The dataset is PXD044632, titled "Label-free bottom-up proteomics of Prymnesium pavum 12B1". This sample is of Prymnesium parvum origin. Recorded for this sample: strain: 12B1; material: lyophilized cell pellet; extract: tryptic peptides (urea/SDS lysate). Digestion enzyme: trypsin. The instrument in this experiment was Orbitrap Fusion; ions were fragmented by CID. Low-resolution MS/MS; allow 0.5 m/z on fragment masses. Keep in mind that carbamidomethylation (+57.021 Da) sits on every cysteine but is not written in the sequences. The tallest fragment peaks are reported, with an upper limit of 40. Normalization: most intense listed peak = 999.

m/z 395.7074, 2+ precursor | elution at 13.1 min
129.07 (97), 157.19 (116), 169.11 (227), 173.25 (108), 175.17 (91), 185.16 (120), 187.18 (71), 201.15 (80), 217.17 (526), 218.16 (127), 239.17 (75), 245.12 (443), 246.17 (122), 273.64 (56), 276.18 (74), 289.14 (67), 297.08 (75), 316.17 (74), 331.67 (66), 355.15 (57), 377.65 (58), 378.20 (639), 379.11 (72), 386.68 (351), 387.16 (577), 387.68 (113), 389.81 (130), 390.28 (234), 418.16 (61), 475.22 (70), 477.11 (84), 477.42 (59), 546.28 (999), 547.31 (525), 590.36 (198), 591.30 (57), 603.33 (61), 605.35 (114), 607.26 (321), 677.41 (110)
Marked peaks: 129.07 y1-H2O, 217.17 a2, 245.12 b2, 273.64 y6++, 289.14 y3, 316.17 b3, 355.15 b4-H2O, 387.16 precursor-H2O++, 418.16 y4, 475.22 y5, 546.28 y6, 677.41 y7
First choice: IMAGEAAK
Estimated confidence: 99%
Modified residues: none
Molecular formula: C33H59N9O11S
Calculated monoisotopic mass: 789.4055 Da
Precursor error: -6.6 ppm
Backbone bonds with an ion: 5 of 7
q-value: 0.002
Protein match: RNA helicase (AB1Y20_014677, A0AB34IDK0)
Residues: 161-168
Protein's organism: Prymnesium parvum
Neutral mass: 789.400 Da
Stretches of unproven order: A6-K8